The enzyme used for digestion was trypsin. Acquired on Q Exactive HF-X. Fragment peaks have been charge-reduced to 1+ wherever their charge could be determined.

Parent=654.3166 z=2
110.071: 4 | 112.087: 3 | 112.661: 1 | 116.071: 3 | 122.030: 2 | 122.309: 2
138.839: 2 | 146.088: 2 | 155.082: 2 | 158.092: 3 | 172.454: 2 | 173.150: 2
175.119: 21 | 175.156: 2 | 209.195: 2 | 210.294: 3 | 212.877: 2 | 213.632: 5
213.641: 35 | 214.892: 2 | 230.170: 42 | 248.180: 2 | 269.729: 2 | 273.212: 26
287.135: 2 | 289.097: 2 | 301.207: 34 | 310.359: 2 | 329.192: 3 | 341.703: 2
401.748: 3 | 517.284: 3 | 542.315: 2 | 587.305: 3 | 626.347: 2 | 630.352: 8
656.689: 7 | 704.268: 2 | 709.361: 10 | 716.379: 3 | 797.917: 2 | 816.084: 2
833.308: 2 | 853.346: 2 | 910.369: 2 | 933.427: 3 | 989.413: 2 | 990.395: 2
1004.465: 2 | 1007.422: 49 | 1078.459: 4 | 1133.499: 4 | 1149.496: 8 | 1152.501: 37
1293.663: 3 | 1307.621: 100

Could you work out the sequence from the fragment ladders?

Precursor: m/z 654.3166; charge: 2+; neutral mass: 1306.619 Da.

For the y series, read from the C-terminus and start from water plus a proton (19.018):
y1 175.119: +156.101 = R
y? 853.346: +678.227 = a gap, not read here
y? 910.369: +57.023 = G
y? 1007.422: +97.053 = P
Spacing between the final y ion and MH+: 300.20 = A with the terminal +229.16

Series: b; read from: N-terminus; start: a proton (1.007):
b1 301.207: +300.200 = A with the terminal +229.16
b? 542.315: +241.108 = a gap, not read here
b? 716.379: +174.064 = maybe S + S
b? 933.427: +217.048 = a gap, perhaps C(+57.02) + G
b? 1004.465: +71.038 = A
b? 1133.499: +129.034 = E
Subtract the last b ion from the whole peptide (MH+, less water): 156.12 = R

Joining the ladders at b 542.315 and y 853.346: 87.03 = S

These steps get as far as [TMT6plex]-APGS{174.064}{217.048}AER, leaving the gaps open.

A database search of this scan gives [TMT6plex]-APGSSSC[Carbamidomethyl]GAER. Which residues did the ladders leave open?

174.064: SS, 174.064 by calculation
217.048: C[Carbamidomethyl]G, 217.052 by calculation
The whole peptide comes to 1306.614 Da, against 1306.619 measured.

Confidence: 99%
Annotated peaks:
  175.12 y1
  853.35 y8
  910.37 y9
  1007.42 y10
  301.21 b1
  542.32 b4
  716.38 b6
  933.43 b8
  1004.47 b9
  1133.50 b10
  158.09 y1-NH3
  287.14 y2-NH3
  989.41 y10-H2O
  990.40 y10-NH3
  273.21 a1
  1307.62 p
  289.10 internal-C[Carbamidomethyl]GA
  112.09 imm(R-NH3)
  230.17 cleaved tag